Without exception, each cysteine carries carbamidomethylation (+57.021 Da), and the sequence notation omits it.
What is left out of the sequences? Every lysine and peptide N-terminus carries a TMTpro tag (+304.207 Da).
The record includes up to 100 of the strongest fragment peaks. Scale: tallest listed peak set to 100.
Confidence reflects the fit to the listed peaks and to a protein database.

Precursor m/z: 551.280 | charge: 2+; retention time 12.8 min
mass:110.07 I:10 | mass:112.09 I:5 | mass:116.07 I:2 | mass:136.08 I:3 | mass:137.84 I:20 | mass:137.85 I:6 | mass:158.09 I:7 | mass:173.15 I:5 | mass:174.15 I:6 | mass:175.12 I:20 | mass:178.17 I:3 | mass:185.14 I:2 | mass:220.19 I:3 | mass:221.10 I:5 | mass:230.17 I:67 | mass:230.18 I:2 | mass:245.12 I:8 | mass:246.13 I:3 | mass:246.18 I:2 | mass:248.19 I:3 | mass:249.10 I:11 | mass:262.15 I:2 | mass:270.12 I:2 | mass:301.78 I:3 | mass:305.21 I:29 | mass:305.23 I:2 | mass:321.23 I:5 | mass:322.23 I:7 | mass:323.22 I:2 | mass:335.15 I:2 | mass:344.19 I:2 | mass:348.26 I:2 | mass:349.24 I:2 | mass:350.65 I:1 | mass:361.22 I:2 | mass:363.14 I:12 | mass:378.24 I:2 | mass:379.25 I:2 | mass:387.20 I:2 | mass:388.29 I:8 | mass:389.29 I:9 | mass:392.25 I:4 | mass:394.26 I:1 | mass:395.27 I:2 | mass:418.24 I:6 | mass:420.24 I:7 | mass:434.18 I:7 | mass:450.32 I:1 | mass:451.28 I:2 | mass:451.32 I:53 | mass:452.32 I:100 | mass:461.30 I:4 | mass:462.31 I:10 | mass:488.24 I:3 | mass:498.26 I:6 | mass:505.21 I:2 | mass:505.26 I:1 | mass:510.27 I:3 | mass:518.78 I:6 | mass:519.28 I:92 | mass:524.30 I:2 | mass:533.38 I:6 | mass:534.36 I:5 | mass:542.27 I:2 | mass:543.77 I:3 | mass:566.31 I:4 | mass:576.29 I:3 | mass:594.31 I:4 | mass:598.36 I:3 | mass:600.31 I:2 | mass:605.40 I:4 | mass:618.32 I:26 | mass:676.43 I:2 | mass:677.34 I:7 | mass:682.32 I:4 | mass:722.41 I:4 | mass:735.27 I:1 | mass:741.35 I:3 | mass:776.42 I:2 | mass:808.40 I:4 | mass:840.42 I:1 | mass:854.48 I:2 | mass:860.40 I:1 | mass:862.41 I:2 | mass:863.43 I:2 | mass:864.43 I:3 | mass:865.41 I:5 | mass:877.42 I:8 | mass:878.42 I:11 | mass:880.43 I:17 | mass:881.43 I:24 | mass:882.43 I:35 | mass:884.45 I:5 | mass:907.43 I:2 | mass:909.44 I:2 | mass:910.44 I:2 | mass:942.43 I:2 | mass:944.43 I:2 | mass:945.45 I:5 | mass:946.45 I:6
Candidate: DSSM(ox)VSR
Assignment confidence: probable
Formula: C37[13C]7H77N11[15N]2O17S
Calculated monoisotopic mass: 1100.5457 Da
Intensity explained: 29%
Order not shown by the fragments: none
Fragment annotation:
mz,ion
112.09,imm R-NH3
158.09,y1-NH3
175.12,y1
245.12,y2-NH3
262.15,y2
305.21,intact tag
344.19,y3-NH3
361.22,y3
392.25,a1
420.24,b1
519.28,precursor-CH4SO(2+)
542.27,precursor-H2O(2+)
566.31,a3
576.29,b3-H2O
594.31,b3
618.32,y6-CH4SO
677.34,b4-CH4SO
682.32,y6
741.35,b4
776.42,b5-CH4SO
840.42,b5
909.44,b6-H2O
910.44,b6-H2O 13C

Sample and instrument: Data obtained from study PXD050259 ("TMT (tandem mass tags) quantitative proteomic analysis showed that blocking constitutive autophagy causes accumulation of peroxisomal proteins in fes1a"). The sample derives from Arabidopsis thaliana. The study asks how autophagy contributes to acquired thermotolerance in Arabidopsis lacking the HSP70 co-chaperone FES1a. atg7 and atg7 fes1a seedlings were heat-acclimated, exposed to lethal heat stress and allowed to recover for 24 h, with unstressed seedlings as controls, in three biological replicates. Proteomes were compared by TMT quantitative proteomics. Conditions of this sample: material: seedlings; medium: MS solid medium. Protease used: trypsin. These are HCD spectra acquired on Q Exactive HF.